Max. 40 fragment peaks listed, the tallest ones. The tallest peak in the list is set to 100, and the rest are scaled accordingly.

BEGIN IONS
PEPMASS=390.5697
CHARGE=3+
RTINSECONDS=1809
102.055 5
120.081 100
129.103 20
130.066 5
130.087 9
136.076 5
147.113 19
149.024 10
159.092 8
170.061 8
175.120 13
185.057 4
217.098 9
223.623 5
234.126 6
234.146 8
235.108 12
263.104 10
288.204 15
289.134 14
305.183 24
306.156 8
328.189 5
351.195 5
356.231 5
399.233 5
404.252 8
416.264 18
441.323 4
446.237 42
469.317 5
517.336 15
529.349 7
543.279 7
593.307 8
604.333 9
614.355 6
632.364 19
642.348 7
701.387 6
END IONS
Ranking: {"KLNIPGELGTK": "99%"}
Mods: none
Theoretical neutral mass: 1168.6816 Da
Mass error: +4.9 ppm
Bonds covered: 5 of 10
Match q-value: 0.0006
From protein: Probable NADPH:adrenodoxin oxidoreductase, mitochondrial (ARH1, P48360)
Organism: Saccharomyces cerevisiae
Neutral mass: 1168.687 Da
Residues whose order the peaks leave open: K1-N3, G6-L8, G9-T10
What each peak is: 102.055 imm(E), 129.103 y1-18, 130.087 y1-17, 147.113 y1, 305.183 y3, 351.195 y7^2, 356.231 b3, 441.323 a4, 469.317 b4, 604.333 y6, 701.387 y7

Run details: Sample: Saccharomyces cerevisiae. Conditions of this sample: material: mitochondria; genotype: wild type; method: Orbitrap Exploris 480, DDA positive mode. Protein digestion was performed with trypsin. Fragmentation technique: HCD.